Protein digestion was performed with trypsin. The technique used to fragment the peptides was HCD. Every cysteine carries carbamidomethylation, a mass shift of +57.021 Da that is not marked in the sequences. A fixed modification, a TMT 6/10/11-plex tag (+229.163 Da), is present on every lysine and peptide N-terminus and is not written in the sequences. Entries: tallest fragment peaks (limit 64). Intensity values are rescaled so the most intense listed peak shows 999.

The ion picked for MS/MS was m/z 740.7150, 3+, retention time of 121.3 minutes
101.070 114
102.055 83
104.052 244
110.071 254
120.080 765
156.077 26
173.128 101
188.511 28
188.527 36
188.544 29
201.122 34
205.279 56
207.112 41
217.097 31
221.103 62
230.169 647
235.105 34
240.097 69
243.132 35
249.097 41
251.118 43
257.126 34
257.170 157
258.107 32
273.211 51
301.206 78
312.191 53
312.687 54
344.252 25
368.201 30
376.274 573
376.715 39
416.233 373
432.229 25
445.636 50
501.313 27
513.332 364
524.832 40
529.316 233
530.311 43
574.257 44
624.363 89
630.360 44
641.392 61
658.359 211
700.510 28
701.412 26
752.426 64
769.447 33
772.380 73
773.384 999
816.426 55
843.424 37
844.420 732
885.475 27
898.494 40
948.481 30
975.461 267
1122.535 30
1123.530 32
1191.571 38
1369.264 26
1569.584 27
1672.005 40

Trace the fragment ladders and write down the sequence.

The neutral mass calculated from the precursor m/z 740.7150 and charge 3+ is 2219.123 Da.

Beginning at water plus a proton (19.018), read the y ions from the C-terminus:
y1 376.274: +357.256 = K(+229.16)
y2 513.332: +137.058 = H
y3 641.392: +128.060 = Q
y4 769.447: +128.055 = Q
y5 898.494: +129.047 = E
Gap between the last y ion and the whole peptide (MH+): 1321.64 = an unassigned stretch

b series read N-terminus first; origin at a proton (1.007):
b1 301.206: +300.199 = A with the terminal +229.16
b2 416.233: +115.027 = D
b3 529.316: +113.083 = L/I
b4 658.359: +129.043 = E
b5 773.384: +115.025 = D
b6 844.420: +71.036 = A
b7 975.461: +131.041 = M
b8 1122.535: +147.074 = F

Given the precursor mass, the b ion at 1122.535 and the y ion at 898.494 break bonds that are 200.11 apart: a gap (could be L/I + S, or T + V, in either order)

Sequence with mass gaps: ADLEDAMF[gap 200.11]EQQHK. Read L as L or I.

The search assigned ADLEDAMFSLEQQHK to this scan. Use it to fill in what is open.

200.11: SL, 200.116 by calculation
The whole peptide comes to 2219.130 Da, against 2219.123 measured.

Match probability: 99%
Matched peaks: 101.070 is Imm-Q; 102.055 is Imm-E; 104.052 is Imm-M; 110.071 is Imm-H; 120.080 is Imm-F; 173.128 is internal SL-CO; 201.122 is internal SL; 207.112 is internal FS-CO; 217.097 is internal FS-H2O; 230.169 is cleaved tag; 235.105 is internal FS; 240.097 is internal EQ-H2O; 243.132 is internal LE; 257.126 is internal QQ; 257.170 is y2++; 258.107 is internal EQ; 273.211 is a1; 301.206 is b1; 312.687 is y3-NH3++; 376.274 is y1; 376.715 is y4-NH3++; 416.233 is b2; 513.332 is y2; 529.316 is b3; 530.311 is b3 iso1; 624.363 is y3-NH3; 630.360 is a4; 641.392 is y3; 658.359 is b4; 752.426 is y4-NH3; 769.447 is y4; 773.384 is b5; 816.426 is a6; 844.420 is b6; 898.494 is y5; 975.461 is b7; 1122.535 is b8; 1123.530 is b8 iso1